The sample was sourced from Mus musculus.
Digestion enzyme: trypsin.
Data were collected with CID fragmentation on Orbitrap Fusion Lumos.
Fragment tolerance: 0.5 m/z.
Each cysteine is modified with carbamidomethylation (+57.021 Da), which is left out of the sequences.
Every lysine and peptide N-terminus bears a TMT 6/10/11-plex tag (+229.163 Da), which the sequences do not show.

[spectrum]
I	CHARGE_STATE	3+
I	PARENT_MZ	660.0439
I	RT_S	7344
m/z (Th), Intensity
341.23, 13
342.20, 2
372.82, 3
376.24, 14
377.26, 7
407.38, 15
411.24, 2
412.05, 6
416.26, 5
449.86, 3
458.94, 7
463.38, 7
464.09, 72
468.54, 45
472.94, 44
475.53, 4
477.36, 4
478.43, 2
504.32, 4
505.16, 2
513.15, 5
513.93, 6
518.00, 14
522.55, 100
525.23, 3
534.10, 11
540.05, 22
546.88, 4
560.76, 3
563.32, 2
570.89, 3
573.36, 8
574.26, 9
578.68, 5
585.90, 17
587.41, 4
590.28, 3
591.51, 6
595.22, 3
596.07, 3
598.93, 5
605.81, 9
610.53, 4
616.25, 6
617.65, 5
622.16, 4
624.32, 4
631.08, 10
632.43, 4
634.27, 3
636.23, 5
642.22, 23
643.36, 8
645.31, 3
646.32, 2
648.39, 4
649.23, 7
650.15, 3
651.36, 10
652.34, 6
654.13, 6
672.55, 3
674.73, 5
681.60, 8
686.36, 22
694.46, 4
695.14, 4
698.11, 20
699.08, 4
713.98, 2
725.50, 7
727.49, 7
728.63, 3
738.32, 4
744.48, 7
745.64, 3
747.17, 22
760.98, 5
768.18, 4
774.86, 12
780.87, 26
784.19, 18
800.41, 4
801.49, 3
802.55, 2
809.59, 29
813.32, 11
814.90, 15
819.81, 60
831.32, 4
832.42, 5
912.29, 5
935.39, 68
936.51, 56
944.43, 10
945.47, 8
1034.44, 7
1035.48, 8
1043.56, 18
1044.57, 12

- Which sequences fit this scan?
  - ISSVQSIVPALEIANAH (confidence 0.99)

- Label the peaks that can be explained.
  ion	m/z
y3	341.23
y9²⁺	468.54
b7²⁺	472.94
y10²⁺	518.00
b8²⁺	522.55
y5	525.23
y11²⁺	574.26
b4	616.25
b5	744.48
b5 M+1	745.64
y15²⁺ or b13-H2O²⁺	774.86
b13²⁺	784.19
y16-H2O²⁺	809.59
b6-H2O	813.32
b14²⁺	819.81
y9	935.39
b7	944.43
y10	1034.44
b8	1043.56
b8 M+1	1044.57

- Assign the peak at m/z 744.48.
  The ion b5 accounts for m/z 744.48: the first 5 residues (ISSVQ), charge 1+.

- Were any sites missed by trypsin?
  None were missed.

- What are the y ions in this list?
  y3, y5, y9, y10 and y11.